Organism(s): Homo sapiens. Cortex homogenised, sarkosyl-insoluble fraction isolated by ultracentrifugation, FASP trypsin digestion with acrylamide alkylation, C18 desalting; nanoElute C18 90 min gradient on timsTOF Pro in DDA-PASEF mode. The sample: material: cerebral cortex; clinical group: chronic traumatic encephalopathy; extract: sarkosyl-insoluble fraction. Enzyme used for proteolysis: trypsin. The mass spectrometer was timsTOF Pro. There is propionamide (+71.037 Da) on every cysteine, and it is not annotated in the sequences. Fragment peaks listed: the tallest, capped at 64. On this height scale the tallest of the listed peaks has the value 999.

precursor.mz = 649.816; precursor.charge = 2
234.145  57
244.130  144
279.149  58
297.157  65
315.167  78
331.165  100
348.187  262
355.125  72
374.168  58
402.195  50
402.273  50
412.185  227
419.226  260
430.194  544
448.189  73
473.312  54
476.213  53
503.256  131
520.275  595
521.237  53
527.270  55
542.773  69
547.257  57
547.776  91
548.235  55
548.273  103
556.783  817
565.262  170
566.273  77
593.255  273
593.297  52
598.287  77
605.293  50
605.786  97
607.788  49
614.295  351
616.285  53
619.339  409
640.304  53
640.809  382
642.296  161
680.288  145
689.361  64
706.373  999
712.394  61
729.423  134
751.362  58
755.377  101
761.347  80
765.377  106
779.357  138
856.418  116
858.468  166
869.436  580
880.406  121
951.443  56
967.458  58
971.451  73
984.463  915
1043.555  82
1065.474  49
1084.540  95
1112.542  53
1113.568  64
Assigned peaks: 234.15 -> y(2), 348.19 -> y(3), 419.23 -> y(4), 520.28 -> y(5), 619.34 -> y(6), 706.37 -> y(7), 869.44 -> y(8), 984.46 -> y(9), 556.78 -> y(10)²⁺, 614.30 -> y(11)²⁺, 315.17 -> b(3), 430.19 -> b(4), 593.26 -> b(5), 680.29 -> b(6), 779.36 -> b(7), 880.41 -> b(8), 951.44 -> b(9), 1065.47 -> b(10), 331.17 -> y(3)-NH3, 402.20 -> y(4)-NH3, 547.78 -> y(10)-H2O²⁺, 548.27 -> y(10)-NH3²⁺, 605.29 -> y(11)-H2O²⁺, 605.79 -> y(11)-NH3²⁺, 297.16 -> b(3)-H2O, 412.19 -> b(4)-H2O, 761.35 -> b(7)-H2O, 565.26 -> a(5), 751.36 -> a(7), 640.81 -> parent-H2O²⁺, 244.13 -> internal DK, 374.17 -> internal TANS
ID: ADKDYSVTANSK [99%]
Mods: none
Calculated mass: 1297.6150 Da
From protein: L-lactate dehydrogenase B chain (LDHB, P07195)
Protein's organism: Homo sapiens
Order taken from the database: S11-K12